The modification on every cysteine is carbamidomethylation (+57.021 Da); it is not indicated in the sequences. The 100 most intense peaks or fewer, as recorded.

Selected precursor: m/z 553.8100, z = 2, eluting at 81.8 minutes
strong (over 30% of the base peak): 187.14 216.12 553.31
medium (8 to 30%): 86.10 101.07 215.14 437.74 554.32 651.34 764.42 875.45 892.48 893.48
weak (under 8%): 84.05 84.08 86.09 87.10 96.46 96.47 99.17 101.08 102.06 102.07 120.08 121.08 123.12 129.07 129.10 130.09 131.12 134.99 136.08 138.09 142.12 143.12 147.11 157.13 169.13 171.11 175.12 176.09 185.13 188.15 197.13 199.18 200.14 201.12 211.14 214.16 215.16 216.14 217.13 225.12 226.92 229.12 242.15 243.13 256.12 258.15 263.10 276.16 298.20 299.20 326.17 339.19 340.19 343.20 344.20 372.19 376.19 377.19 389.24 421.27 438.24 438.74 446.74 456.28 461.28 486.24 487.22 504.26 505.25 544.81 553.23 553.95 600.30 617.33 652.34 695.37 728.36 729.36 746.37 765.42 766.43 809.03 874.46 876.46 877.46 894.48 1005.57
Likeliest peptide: TLQIFDIEK - almost certain
Theoretical neutral mass: 1105.6019 Da | Mass error: +3.2 ppm | Intensity explained: 69% | Taxon: Pristionchus pacificus
Explained peaks: 84.05 (E-H2O immonium), 84.08 (K-NH3 immonium), 86.10 (L/I immonium), 87.10 (L/I immonium 13C), 101.07 (Q immonium), 102.06 (E immonium), 102.07 (Q immonium 13C), 120.08 (F immonium), 121.08 (F immonium 13C), 129.10 (y1-H2O), 130.09 (y1-NH3), 147.11 (y1), 187.14 (a2), 188.15 (a2 13C), 197.13 (b2-H2O), 201.12 (int DI-CO), 214.16 (int LQ-CO), 215.14 (b2), 215.16 (int LQ-CO 13C), 216.14 (b2 13C), 225.12 (int IE-H2O), 229.12 (int DI), 242.15 (int LQ), 243.13 (int IE), 258.15 (y2-H2O), 263.10 (int FD), 276.16 (y2), 326.17 (y5^2), 343.20 (b3), 344.20 (b3 13C), 376.19 (int IFD), 377.19 (int IFD 13C), 389.24 (y3), 437.74 (y7-H2O^2), 438.24 (y7-H2O^2 13C), 438.74 (y7-H2O^2 13C2), 446.74 (y7^2), 456.28 (b4), 504.26 (y4), 544.81 (prec-H2O^2), 651.34 (y5), 652.34 (y5 13C), 764.42 (y6), 765.42 (y6 13C), 766.43 (y6 13C2), 874.46 (y7-H2O), 875.45 (y7-NH3), 876.46 (y7-NH3 13C), 877.46 (y7-NH3 13C2), 892.48 (y7), 893.48 (y7 13C), 894.48 (y7 13C2), 1005.57 (y8)

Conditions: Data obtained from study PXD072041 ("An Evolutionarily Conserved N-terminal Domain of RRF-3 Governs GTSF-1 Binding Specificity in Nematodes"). Organisms in this study: Caenorhabditis briggsae and Pristionchus pacificus. Experimental condition: material: whole animals (gravid adults); genotype: wild type; treatment: IgG control (rabbit IgG); time: adult; extract: immunoprecipitation. Digestion of the proteins employed trypsin. Measured on Q Exactive Plus (HCD).